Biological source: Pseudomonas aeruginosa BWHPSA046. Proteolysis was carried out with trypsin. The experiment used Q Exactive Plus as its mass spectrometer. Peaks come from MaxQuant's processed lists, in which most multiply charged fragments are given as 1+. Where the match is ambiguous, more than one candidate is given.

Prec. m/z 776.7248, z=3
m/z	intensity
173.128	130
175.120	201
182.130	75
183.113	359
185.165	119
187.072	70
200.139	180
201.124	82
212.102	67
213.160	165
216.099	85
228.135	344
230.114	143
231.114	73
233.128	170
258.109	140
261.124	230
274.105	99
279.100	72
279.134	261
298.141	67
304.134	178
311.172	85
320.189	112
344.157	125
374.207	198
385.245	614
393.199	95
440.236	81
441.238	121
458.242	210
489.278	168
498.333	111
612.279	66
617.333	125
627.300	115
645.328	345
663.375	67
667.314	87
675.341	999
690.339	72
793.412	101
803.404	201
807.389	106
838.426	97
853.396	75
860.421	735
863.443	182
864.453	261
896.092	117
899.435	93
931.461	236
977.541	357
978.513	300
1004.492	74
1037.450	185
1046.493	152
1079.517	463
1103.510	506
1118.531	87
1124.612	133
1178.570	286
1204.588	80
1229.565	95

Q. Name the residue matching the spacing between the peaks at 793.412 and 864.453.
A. The observed gap, 71.041, agrees with the residue mass of alanine (A), 71.037.

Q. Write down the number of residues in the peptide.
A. 23 residues long.

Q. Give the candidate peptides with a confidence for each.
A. IALVHN[Deamidated]GSALFTGDAGQGESNIR
Confidence: 85%
Close rivals: other [15%]

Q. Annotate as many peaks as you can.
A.
m/z 175.120: y(1)+
m/z 216.099: internal-GSA
m/z 274.105: internal-TGD
m/z 393.199: y(7)-H2O++
m/z 489.278: y(4)+
m/z 667.314: y(13)-H2O++
m/z 675.341: y(6)+
m/z 793.412: b(8)+
m/z 803.404: y(7)+
m/z 860.421: y(8)+
m/z 864.453: b(9)+
m/z 931.461: y(9)+
m/z 977.541: b(10)+
m/z 1046.493: y(10)+
m/z 1103.510: y(11)+
m/z 1124.612: b(11)+

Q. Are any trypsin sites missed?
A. Missed cleavages: none.